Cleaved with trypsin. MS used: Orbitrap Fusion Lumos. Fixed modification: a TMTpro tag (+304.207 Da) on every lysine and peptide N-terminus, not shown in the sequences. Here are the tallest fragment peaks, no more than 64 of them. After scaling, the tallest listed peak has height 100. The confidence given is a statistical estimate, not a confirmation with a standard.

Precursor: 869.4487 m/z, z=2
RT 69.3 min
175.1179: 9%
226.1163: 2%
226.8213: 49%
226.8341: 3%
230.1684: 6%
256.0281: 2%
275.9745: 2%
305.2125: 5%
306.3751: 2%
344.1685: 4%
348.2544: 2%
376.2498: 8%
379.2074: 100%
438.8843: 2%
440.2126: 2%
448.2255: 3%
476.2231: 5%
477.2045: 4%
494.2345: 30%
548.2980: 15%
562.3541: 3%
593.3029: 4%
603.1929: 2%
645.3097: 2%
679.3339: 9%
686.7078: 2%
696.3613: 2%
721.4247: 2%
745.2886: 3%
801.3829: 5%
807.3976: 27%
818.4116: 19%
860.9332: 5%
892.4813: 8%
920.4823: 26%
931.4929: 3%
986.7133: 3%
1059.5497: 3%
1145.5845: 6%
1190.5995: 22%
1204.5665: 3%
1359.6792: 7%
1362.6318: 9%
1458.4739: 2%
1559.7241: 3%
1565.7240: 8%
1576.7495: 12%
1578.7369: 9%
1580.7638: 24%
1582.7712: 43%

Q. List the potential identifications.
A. AGDMQLPQVN(+0.98)GFR
Conf.: 99%

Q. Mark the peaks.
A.
| m/z | ion |
|---|---|
| 175.1179 | y1 |
| 226.1163 | int(PQ) |
| 305.2125 | tag ion |
| 348.2544 | a1 |
| 376.2498 | b1 |
| 379.2074 | y3 |
| 440.2126 | int(PQVN(+0.98)) |
| 476.2231 | y4-H2O |
| 477.2045 | y4-NH3 |
| 494.2345 | y4 |
| 548.2980 | b3 |
| 593.3029 | y5 |
| 679.3339 | b4 |
| 801.3829 | y7-NH3 |
| 807.3976 | b5 |
| 818.4116 | y7 |
| 860.9332 | precursor-NH3++ |
| 892.4813 | a6 |
| 920.4823 | b6 |
| 931.4929 | y8 |
| 1059.5497 | y9 |
| 1145.5845 | b8 |
| 1190.5995 | y10 |
| 1359.6792 | b10 |
| 1362.6318 | y12 |

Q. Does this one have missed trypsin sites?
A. None.

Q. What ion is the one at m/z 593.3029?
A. m/z 593.3029 = y5; the last 5 residues (VNGFR), charge 1+.

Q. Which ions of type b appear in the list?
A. b1, b3, b4, b5, b6, b8 and b10.